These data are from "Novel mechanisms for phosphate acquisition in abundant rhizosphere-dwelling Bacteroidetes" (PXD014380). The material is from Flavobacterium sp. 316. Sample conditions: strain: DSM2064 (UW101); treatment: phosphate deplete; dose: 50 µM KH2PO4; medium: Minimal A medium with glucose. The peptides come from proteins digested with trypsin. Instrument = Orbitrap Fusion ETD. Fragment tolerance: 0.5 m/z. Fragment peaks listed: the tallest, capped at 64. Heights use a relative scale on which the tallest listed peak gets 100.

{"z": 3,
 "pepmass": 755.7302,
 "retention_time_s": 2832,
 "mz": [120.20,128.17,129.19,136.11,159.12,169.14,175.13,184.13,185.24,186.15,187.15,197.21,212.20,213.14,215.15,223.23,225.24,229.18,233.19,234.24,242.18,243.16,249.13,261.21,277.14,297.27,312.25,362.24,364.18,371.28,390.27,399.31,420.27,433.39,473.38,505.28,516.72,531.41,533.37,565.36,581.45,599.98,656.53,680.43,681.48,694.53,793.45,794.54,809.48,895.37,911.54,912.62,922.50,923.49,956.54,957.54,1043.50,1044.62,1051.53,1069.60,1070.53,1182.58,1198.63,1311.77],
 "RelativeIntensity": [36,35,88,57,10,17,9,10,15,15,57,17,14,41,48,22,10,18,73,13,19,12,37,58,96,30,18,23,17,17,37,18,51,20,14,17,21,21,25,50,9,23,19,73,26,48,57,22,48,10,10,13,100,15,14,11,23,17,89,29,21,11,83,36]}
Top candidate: LKELQANNPDVSYLFISADK
Assignment confidence: near certain, 99%
Calculated monoisotopic mass: 2264.1689 Da
Precursor error: -0.0 ppm
Cleavages seen: 10 of 19
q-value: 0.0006
Assignments: immonium F at 120.20 | y1-H2O at 129.19 | immonium Y at 136.11 | b3^2+ at 186.15 | b2-NH3 at 225.24 | b2 at 242.18 | b3 at 371.28 | b7^2+ at 399.31 | y4 at 420.27 | y5 at 533.37 | y6 at 680.43 | y6 iso1 at 681.48 | y7 at 793.45 | y7 iso1 at 794.54 | b8 at 911.54 | y8 at 956.54 | y9 at 1043.50 | y9 iso1 at 1044.62